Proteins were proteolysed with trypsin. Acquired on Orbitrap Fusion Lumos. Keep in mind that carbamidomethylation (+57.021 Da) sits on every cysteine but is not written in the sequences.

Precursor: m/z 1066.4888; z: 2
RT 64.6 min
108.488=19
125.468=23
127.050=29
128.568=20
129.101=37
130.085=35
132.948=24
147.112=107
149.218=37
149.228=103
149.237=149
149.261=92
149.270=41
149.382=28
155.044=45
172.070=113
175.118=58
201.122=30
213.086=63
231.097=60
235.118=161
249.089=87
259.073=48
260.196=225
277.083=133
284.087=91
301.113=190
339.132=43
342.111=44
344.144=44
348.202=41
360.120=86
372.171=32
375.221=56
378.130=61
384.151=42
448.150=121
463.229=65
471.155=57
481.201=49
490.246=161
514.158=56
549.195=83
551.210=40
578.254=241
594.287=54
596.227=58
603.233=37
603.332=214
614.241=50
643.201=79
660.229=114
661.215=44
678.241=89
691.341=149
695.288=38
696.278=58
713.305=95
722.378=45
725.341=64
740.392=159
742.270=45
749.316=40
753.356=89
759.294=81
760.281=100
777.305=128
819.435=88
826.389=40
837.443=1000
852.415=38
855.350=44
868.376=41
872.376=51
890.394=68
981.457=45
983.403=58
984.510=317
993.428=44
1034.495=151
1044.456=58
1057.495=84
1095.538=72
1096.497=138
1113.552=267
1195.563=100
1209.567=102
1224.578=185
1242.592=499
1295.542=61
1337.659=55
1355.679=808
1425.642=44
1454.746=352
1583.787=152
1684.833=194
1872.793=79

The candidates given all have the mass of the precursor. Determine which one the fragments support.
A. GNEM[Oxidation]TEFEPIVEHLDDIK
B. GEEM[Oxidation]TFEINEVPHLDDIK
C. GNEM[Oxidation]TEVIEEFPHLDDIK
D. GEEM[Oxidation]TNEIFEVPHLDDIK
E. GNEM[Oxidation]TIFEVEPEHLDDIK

Option C.

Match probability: 0.99
Explained peaks: 129.101 [y1-18], 130.085 [y1-17], 147.112 [y1], 155.044 [b2-17], 172.070 [b2], 213.086 [int. TE-18], 231.097 [int. TE], 235.118 [int. PH], 249.089 [int. M[Oxidation]T], 259.073 [int. EM[Oxidation]-18], 260.196 [y2], 277.083 [int. EM[Oxidation]], 284.087 [b3-17], 301.113 [b3], 344.144 [int. LDD], 348.202 [int. PHL], 360.120 [int. EM[Oxidation]T-18], 375.221 [y3], 378.130 [int. EM[Oxidation]T], 384.151 [b4-64], 448.150 [b4], 463.229 [int. PHLD], 481.201 [int. HLDD], 490.246 [y4], 549.195 [b5], 578.254 [int. PHLDD], 603.332 [y5], 614.241 [b6-64], 660.229 [b6-18], 661.215 [b6-17], 678.241 [b6], 691.341 [int. PHLDDI], 713.305 [b7-64], 722.378 [y6-18], 740.392 [y6], 759.294 [b7-18], 760.281 [b7-17], 777.305 [b7], 819.435 [y7-18], 826.389 [b8-64], 837.443 [y7], 872.376 [b8-18], 890.394 [b8], 984.510 [y8], 1034.495 [parent-64(2+)], 1057.495 [parent-18(2+)], 1095.538 [y9-18], 1113.552 [y9], 1224.578 [y10-18], 1242.592 [y10], 1295.542 [b11], 1337.659 [y11-18], 1355.679 [y11], 1454.746 [y12], 1583.787 [y13], 1684.833 [y14], 1872.793 [b16]